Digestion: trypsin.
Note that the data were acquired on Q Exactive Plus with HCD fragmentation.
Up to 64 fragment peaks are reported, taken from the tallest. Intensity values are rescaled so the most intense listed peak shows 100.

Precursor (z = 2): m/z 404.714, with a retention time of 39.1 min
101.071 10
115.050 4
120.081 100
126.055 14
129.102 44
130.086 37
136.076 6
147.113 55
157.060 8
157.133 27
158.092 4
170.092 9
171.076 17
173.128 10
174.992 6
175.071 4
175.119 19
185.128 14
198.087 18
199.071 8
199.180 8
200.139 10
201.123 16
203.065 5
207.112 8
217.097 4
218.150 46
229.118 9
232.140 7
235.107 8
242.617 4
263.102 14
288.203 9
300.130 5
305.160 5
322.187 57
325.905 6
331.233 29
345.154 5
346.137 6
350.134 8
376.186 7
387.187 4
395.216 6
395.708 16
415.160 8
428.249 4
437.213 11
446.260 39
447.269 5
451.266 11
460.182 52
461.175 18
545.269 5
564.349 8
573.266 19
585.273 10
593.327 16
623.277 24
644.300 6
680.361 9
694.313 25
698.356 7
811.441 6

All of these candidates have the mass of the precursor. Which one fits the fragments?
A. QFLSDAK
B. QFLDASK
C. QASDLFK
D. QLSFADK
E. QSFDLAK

E (QSFDLAK). Ion matches (b and y): 3 for A, 2 for B, 3 for C, 2 for D and 6 for E.

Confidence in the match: 0.99
Peak labels:
147.113	y1
218.150	y2
331.233	y3
446.260	y4
593.327	y5
680.361	y6
129.102	y1-H2O
130.086	y1-NH3
200.139	y2-H2O
201.123	y2-NH3
428.249	y4-H2O
198.087	b2-H2O
199.071	b2-NH3
345.154	b3-H2O
346.137	b3-NH3
460.182	b4-H2O
573.266	b5-H2O
644.300	b6-H2O
101.071	a1
395.708	prec-H2O^2
157.133	LA-CO internal
185.128	LA internal
207.112	SF-CO internal
217.097	SF-H2O internal
229.118	DL internal
235.107	SF internal
263.102	FD internal
350.134	SFD internal
376.186	FDL internal
120.081	Imm-F